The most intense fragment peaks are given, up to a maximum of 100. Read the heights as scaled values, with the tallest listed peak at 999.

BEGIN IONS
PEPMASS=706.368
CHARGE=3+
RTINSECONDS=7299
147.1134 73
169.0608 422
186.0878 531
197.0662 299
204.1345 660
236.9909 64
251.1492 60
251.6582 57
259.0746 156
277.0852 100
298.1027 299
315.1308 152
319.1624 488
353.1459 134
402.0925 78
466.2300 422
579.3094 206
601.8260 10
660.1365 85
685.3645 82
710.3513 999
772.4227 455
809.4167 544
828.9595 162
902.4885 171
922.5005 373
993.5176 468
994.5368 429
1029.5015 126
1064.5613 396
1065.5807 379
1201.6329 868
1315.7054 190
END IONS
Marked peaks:
147.1134 → y1
169.0608 → b2-NH3
186.0878 → b2
204.1345 → y2
251.1492 → int LH
259.0746 → int EM[+15.9949]-H2O
277.0852 → int EM[+15.9949]
298.1027 → b3-NH3
315.1308 → b3
319.1624 → y3
466.2300 → y4
579.3094 → y5
710.3513 → y6
809.4167 → y7
922.5005 → y8
1064.5613 → y10
1201.6329 → y11
ID: ANEM[+15.9949]LDILHAALVMLFDGK (confidence 99%)
PTMs: oxidation on M4
Calculated monoisotopic mass: 2116.0697 Da
Explained intensity: 68%
Bond coverage: 12 of 18
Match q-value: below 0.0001
Protein: Methyltransferase (SMACR_09737, A0A8S8ZEK7)

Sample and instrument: Species sampled: Sordaria macrospora. Recorded for this sample: strain: R19027 (wild type); genotype: wild type; genome: PRJNA391581; material: mycelium; time: 7 days; medium: BMM liquid medium; method: trypsin digestion, pH 8. Protease for the digest: trypsin.